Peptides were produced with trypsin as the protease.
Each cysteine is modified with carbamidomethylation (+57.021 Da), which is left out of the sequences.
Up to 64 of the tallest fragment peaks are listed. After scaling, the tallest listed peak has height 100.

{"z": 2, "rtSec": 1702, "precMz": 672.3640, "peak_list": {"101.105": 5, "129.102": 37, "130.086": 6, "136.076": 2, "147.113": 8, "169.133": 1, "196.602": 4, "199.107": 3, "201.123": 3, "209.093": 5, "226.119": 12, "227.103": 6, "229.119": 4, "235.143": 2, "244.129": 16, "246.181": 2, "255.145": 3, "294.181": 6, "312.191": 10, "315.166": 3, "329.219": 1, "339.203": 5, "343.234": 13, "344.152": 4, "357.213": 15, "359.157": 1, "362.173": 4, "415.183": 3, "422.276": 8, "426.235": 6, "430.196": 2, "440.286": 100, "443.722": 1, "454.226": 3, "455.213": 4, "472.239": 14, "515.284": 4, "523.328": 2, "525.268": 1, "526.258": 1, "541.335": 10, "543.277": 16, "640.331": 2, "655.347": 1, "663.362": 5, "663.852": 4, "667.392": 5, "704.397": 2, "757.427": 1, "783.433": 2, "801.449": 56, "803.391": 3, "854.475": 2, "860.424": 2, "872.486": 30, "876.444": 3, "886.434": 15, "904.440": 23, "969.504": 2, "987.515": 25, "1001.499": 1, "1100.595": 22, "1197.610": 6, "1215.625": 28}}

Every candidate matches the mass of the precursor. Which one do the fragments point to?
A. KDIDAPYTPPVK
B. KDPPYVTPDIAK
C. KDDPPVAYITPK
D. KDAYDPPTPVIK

Candidate A. Matching the b and y ions to the spectrum gives 20 for A, 5 for B, 8 for C and 7 for D.

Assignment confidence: firm, 99%
Fragment annotation: y1 at 147.113, y2 at 246.181, y3 at 343.234, y4 at 440.286, y5 at 541.335, y6 at 704.397, y7 at 801.449, y8 at 872.486, y9 at 987.515, y10 at 1100.595, y11 at 1215.625, b2 at 244.129, b3 at 357.213, b4 at 472.239, b5 at 543.277, b6 at 640.331, b7 at 803.391, b8 at 904.440, b9 at 1001.499, b11 at 1197.610, y1-H2O at 129.102, y1-NH3 at 130.086, y4-H2O at 422.276, y5-H2O at 523.328, y7-H2O at 783.433, y8-H2O at 854.475, y9-H2O at 969.504, b2-H2O at 226.119, b2-NH3 at 227.103, b3-H2O at 339.203, b4-H2O at 454.226, b4-NH3 at 455.213, b5-H2O at 525.268, b8-H2O at 886.434, b8-H2O^2 at 443.722, a1 at 101.105, a3 at 329.219, a5 at 515.284, a8 at 876.444, precursor-H2O^2 at 663.362, precursor-NH3^2 at 663.852, int(TP) at 199.107, int(DI-CO) at 201.123, int(DI) at 229.119, int(PPV) at 294.181, int(PYT) at 362.173, int(DIDA) at 415.183, int(PYTPPV) at 655.347, immonium Y at 136.076